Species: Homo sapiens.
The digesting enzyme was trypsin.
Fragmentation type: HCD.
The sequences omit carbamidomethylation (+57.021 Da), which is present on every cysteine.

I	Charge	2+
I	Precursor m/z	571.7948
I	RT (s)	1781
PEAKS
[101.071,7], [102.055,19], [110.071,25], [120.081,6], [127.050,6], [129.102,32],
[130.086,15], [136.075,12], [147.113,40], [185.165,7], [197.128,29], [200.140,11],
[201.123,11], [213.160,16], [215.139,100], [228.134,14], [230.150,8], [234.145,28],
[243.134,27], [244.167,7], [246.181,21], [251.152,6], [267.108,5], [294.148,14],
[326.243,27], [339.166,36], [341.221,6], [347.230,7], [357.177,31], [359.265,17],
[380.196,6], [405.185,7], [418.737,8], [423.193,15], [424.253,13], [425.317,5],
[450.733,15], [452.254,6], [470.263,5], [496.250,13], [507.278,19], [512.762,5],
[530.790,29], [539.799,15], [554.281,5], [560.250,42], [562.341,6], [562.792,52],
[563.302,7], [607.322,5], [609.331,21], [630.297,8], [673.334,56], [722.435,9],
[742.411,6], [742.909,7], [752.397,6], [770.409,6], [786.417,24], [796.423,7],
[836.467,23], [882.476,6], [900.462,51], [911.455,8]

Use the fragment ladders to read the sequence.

The precursor at m/z 571.7948 with charge 2+ has a neutral mass of 1141.575 Da.

Starting from water plus a proton (19.018), the y series reads from the C-terminus:
y1 147.113: +128.095 = K
y2 294.148: +147.035 = M(+15.99)
y3 423.193: +129.045 = E
y4 560.250: +137.057 = H
y5 673.334: +113.084 = L/I
y6 786.417: +113.083 = L/I
y7 900.462: +114.045 = N
Gap from the last y ion to MH+: 242.12 = a mass that would fit E + L/I, or K + N, or N + Q

In the b series, reading runs from the N-terminus and begins at a proton (1.007):
b2 243.134: +242.127 = a mass that would fit E + L/I, or K + N
b3 357.177: +114.043 = N
b4 470.263: +113.086 = L/I

These singly charged ions give only part of the sequence: [242.127]NLLHEM[+15.9949]K. Mass does not tell L from I, so L stands for either.

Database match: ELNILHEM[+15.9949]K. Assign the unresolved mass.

EL weighs 242.127, for the gap of 242.127.
The peptide's calculated mass is 1141.580 Da.

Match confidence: confident
Peak assignments: 102.055 = a1, 110.071 = immonium H, 129.102 = y1-H2O, 130.086 = y1-NH3, 147.113 = y1, 200.140 = int(LN-CO), 215.139 = a2, 228.134 = int(LN), 230.150 = y2-CH4SO, 243.134 = b2, 251.152 = int(LH), 267.108 = int(HE), 294.148 = y2, 339.166 = b3-H2O, 341.221 = int(LNI), 357.177 = b3, 380.196 = int(LHE), 405.185 = y3-H2O, 418.737 = y7-CH4SO++, 423.193 = y3, 450.733 = y7++, 452.254 = b4-H2O, 470.263 = b4, 496.250 = y4-CH4SO, 507.278 = y8++, 539.799 = precursor-CH4SO++, 560.250 = y4, 562.792 = precursor-H2O++, 609.331 = y5-CH4SO, 673.334 = y5, 786.417 = y6, 836.467 = y7-CH4SO, 900.462 = y7